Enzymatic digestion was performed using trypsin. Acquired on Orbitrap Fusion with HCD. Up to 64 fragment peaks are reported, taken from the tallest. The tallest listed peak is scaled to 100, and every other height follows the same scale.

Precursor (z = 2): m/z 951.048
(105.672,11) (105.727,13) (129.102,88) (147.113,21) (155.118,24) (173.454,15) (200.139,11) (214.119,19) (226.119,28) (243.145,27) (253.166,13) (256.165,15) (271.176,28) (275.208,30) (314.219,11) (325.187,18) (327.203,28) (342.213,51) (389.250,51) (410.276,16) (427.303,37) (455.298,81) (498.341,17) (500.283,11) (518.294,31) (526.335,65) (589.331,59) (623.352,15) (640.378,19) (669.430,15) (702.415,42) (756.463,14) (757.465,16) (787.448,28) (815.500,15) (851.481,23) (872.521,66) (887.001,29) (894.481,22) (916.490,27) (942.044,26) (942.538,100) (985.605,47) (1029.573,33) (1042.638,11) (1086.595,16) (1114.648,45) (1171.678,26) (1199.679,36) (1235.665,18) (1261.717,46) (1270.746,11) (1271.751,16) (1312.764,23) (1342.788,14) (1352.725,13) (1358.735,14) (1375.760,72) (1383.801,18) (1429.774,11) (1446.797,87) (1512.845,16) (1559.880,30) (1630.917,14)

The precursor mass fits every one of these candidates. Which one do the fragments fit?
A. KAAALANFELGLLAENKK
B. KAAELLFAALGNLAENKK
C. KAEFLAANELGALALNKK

KAAALANFELGLLAENKK, listed as A. Tally of matched b and y ions: 31 for A, 15 for B and 9 for C.

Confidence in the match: confident, 99%
Ion assignments: 942.538 = p-NH3^2, 129.102 = y1-H2O, 1446.797 = y13, 455.298 = b5, 1375.760 = y12, 872.521 = y8, 526.335 = b6, 589.331 = y5, 389.250 = y3, 342.213 = b4, 985.605 = y9, 1261.717 = y11, 1114.648 = y10, 702.415 = y6, 427.303 = a5, 1199.679 = b12, 1029.573 = b10, 518.294 = y4, 275.208 = y2, 1559.880 = y14, 887.001 = y17^2, 327.203 = int(AAAL), 787.448 = b8, 271.176 = b3, 916.490 = b9, 243.145 = int(NK), 1171.678 = a12, 942.044 = p-H2O^2, 1312.764 = b13, 851.481 = y16^2, 147.113 = y1, 640.378 = b7, 214.119 = int(AAA), 325.187 = b4-NH3, 1383.801 = b14, 498.341 = a6, 1086.595 = b11, 1512.845 = b15, 623.352 = b7-NH3, 256.165 = int(AAL), 815.500 = y7, 1630.917 = y15, 1358.735 = y12-NH3, 253.166 = b3-H2O, 200.139 = b2, 1429.774 = y13-NH3, 314.219 = a4, 500.283 = y4-H2O